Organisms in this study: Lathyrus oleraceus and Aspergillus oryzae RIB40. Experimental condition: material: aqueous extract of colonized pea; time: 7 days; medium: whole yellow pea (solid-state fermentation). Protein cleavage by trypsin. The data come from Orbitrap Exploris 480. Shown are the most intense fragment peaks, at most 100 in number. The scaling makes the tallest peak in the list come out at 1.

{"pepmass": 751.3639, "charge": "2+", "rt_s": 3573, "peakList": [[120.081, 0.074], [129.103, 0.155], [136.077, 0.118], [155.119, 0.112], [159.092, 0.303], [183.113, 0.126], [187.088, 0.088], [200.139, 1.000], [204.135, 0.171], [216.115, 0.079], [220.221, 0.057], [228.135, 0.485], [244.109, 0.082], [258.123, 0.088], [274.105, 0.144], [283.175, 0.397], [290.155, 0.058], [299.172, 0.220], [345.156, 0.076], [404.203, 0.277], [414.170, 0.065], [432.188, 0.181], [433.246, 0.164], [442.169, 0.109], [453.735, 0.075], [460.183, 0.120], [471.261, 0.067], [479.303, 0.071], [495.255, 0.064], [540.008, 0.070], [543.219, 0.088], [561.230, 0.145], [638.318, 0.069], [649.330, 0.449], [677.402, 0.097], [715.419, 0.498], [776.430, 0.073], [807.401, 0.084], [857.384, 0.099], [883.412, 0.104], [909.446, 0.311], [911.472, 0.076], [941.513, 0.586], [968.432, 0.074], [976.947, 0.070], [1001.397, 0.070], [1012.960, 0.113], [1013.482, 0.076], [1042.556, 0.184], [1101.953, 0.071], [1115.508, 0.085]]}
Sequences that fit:
1. TDGWTPEPGKPVAF (0.80)
Precursor neutral mass: 1500.713 Da
Assigned peaks:
941.51,y9
715.42,y7
283.18,PGK internal
159.09,imm(W)
1042.56,y10
432.19,a4
433.25,y4
561.23,b5
274.11,b3
460.18,b4
442.17,b4-H2O
543.22,b5-H2O
345.16,GWT internal
120.08,imm(F)
479.30,PGKPV internal
471.26,y9++